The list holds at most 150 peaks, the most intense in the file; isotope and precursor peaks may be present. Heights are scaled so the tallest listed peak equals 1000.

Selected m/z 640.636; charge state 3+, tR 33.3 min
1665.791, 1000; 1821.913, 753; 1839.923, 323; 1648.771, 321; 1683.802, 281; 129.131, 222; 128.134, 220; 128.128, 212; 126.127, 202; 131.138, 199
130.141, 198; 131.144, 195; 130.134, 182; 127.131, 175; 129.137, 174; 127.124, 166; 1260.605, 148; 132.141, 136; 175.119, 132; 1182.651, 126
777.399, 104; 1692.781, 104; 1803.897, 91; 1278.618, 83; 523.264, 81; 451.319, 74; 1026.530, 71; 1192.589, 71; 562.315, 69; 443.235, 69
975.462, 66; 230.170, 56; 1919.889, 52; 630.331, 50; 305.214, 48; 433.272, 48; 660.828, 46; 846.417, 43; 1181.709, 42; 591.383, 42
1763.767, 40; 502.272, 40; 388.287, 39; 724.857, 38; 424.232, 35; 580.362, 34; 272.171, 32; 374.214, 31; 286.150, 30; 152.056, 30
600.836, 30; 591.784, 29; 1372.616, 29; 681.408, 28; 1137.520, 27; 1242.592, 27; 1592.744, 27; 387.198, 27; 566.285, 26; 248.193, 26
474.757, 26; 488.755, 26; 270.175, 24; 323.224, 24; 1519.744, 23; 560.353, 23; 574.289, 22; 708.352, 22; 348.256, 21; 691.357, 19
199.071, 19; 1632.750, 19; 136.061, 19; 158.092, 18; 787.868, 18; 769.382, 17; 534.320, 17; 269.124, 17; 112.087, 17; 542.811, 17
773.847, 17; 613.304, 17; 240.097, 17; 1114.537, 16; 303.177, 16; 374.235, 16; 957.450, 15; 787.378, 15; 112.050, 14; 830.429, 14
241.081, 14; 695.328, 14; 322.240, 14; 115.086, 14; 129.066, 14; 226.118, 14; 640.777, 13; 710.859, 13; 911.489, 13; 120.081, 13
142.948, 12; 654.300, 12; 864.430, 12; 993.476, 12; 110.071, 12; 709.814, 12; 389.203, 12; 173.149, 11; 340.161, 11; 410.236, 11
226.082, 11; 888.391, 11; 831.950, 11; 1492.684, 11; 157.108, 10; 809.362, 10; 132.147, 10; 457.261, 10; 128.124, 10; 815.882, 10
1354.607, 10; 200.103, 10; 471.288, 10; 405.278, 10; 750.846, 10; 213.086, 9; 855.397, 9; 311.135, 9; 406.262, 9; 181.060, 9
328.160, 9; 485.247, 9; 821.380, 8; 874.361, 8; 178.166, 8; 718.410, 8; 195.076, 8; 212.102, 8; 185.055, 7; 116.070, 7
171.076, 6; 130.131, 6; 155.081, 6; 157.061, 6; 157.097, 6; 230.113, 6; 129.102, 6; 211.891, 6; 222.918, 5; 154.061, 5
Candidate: [TMTpro]-QEERES[Phospho]FQQAQR (prob. 0.99)
Molecular formula: C70[13C]7H124N23[15N]2O30P; Theoretical neutral mass: 1918.8859 Da; Backbone bonds with an ion: 11 of 11; Protein match: Partitioning defective 3 homolog (Pard3, Q99NH2); Protein positions: 1202-1213; Neutral mass: 1918.886 Da; Residues whose order the peaks leave open: none
Marked peaks: 175.119 = y1; 303.177 = y2; 374.214 = y3; 502.272 = y4; 630.331 = y5; 777.399 = y6; 389.203 = y6²⁺; 433.272 = b1; 562.315 = b2; 691.357 = b3; 424.232 = b4²⁺; 488.755 = b5²⁺; 709.814 = b8²⁺; 773.847 = b9²⁺; 809.362 = b10²⁺; 157.108 = y1-H2O; 158.092 = y1-NH3; 286.150 = y2-NH3; 485.247 = y4-NH3; 613.304 = y5-NH3; 846.417 = y7-H3PO4; 975.462 = y8-H3PO4; 566.285 = y9-H3PO4²⁺; 1260.605 = y10-H3PO4; 695.328 = y11-H3PO4²⁺; 830.429 = b4-NH3; 523.264 = b6-H3PO4²⁺; 1192.589 = b7-H3PO4; 660.828 = b8-H3PO4²⁺; 724.857 = b9-H3PO4²⁺; 1519.744 = b10-H3PO4; 405.278 = a1; 534.320 = a2; 1919.889 = parent; 328.160 = internal QQA; 112.087 = R-NH3 immonium; 120.081 = F immonium; 305.214 = whole tag; 126.127 = tag reporter; 127.124 = tag reporter; 127.131 = tag reporter; 128.124 = tag reporter; 128.128 = tag reporter; 128.134 = tag reporter; 129.131 = tag reporter; 129.137 = tag reporter; 130.131 = tag reporter; 130.134 = tag reporter; 130.141 = tag reporter; 131.138 = tag reporter; 131.144 = tag reporter; 132.141 = tag reporter; 132.147 = tag reporter

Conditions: Sample species: Mus musculus. Sample details: material: chondrocytes; extract: phosphopeptide enriched (Fe-NTA); fraction: 12. Enzyme: trypsin. Spectra were acquired on Orbitrap Fusion Lumos.